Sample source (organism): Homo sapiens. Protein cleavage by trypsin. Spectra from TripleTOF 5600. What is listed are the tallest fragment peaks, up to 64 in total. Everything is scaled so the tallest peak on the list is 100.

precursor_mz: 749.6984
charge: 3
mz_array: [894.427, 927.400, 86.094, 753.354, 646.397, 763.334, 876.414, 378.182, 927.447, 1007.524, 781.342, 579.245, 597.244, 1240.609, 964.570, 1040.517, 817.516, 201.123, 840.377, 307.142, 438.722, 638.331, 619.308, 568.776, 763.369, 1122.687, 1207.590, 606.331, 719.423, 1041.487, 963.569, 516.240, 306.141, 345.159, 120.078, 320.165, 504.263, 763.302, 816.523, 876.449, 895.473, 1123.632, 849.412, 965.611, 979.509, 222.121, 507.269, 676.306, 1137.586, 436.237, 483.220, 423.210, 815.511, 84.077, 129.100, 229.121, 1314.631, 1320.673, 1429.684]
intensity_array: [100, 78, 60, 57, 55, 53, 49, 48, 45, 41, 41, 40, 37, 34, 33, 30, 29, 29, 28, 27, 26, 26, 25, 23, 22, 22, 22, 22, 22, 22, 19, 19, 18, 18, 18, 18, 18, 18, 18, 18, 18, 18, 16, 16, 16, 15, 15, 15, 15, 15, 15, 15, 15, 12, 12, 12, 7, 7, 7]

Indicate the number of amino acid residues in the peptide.
Number of residues: 21.

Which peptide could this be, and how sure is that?
[Acetyl]-VSHGSSPSLLEALSSDFLAC[Carbamidomethyl]K
P(correct): 0.99
Alternatives: -

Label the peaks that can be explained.
894.427 [b9], 86.094 [immonium L/I], 753.354 [y6], 763.334 [b8-18], 876.414 [b9-18], 378.182 [y3], 1007.524 [b10], 781.342 [b8], 579.245 [b6-18], 1240.609 [y11], 1040.517 [y9], 201.123 [a2], 840.377 [y7], 307.142 [y2], 438.722 [b9-18(2+)], 638.331 [y5], 568.776 [b11(2+)], 1207.590 [b12], 345.159 [internal LAC[Carbamidomethyl]], 120.078 [immonium F], 504.263 [b10(2+)], 676.306 [b7-18], 129.100 [y1-18], 229.121 [b2], 1320.673 [b13]

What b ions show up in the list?
b2, b8, b9, b10, b11, b12 and b13.